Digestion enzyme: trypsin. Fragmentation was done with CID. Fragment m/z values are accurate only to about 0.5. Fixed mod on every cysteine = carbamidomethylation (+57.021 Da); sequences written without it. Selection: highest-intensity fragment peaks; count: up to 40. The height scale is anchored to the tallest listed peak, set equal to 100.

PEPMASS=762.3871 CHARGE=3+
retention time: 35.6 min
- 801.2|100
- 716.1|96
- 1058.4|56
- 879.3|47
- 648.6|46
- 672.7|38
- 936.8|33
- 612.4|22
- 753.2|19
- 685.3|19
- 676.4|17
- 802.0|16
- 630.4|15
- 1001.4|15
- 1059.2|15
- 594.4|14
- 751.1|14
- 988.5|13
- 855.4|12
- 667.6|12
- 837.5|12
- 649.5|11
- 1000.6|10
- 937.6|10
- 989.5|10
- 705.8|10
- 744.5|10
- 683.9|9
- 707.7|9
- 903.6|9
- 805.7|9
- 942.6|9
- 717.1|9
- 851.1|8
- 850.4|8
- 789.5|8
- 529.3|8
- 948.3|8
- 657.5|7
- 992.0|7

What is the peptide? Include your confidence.
GLDQDGVGISPSKQNLSDDVIK, probability 99%

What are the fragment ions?
529.3 b5, 657.5 a7, 672.7 y12²⁺, 676.4 y6, 685.3 b7, 716.1 y13²⁺, 789.5 y7, 801.2 y15²⁺, 805.7 b16²⁺, 850.4 y16²⁺, 855.4 b9, 879.3 y17²⁺, 903.6 y8, 936.8 y18²⁺, 942.6 b10, 1000.6 y19²⁺, 1058.4 y20²⁺

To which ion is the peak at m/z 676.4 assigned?
The identity of the m/z 676.4 peak is y6: the last 6 residues (SDDVIK), charge 1+.

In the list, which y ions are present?
y6, y7, y8, y12, y13, y15, y16, y17, y18, y19 and y20.

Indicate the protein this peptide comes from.
ABC transporter guanosine-binding protein NupN (nupN, O05252), residues 310 to 331.

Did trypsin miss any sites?
Yes, 1; the enzyme did not cut after K13.